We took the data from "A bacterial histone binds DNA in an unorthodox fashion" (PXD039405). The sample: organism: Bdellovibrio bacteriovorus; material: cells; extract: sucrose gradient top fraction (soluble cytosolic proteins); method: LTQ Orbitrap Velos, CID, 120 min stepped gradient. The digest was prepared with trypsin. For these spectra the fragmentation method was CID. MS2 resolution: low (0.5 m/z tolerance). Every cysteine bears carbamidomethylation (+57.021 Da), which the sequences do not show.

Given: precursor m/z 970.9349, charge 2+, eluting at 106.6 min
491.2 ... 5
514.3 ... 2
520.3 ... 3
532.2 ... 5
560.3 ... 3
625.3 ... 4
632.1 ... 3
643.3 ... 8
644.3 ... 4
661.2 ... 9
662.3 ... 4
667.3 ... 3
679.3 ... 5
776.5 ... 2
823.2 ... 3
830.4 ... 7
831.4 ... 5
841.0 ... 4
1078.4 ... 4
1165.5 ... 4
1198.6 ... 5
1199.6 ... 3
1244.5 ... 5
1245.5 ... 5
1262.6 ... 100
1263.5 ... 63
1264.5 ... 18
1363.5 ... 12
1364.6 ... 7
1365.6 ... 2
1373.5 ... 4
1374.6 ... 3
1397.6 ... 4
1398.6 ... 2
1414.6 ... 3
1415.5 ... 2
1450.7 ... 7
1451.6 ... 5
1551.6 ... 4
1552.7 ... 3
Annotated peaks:
y5 520.3
y6 +M[+15.9949] 667.3
y7 +Y 830.4
y9 +FT 1078.4
y10 +S 1165.5
y11 +P 1262.6
y12 +T 1363.5
y13 +S 1450.7
y14 +T 1551.6
y15(2+) +E 841.0
b4 491.2
b6 +ST 679.3
y11-H2O 1244.5
b5-H2O 560.3
b6-H2O 661.2
y11 iso1 1263.5
y12 iso1 1364.6
y13 iso1 1451.6
y14 iso1 1552.7
Peptide call: LFETSTPSFTYM[+15.9949]NDGSK, secure, 99%
PTMs: oxidation on M12
Chemical formula: C85H125N19O31S
Precursor error: +2.2 ppm
Matched intensity: 73%
Bonds covered: 10 of 16
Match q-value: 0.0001
Protein match: diphosphomevalonate decarboxylase (B9G79_10745, A0A1Z3N960)
Position in protein: 247-263
Order not fixed by the main ion series: L1-F2, F9-T10, N13-K17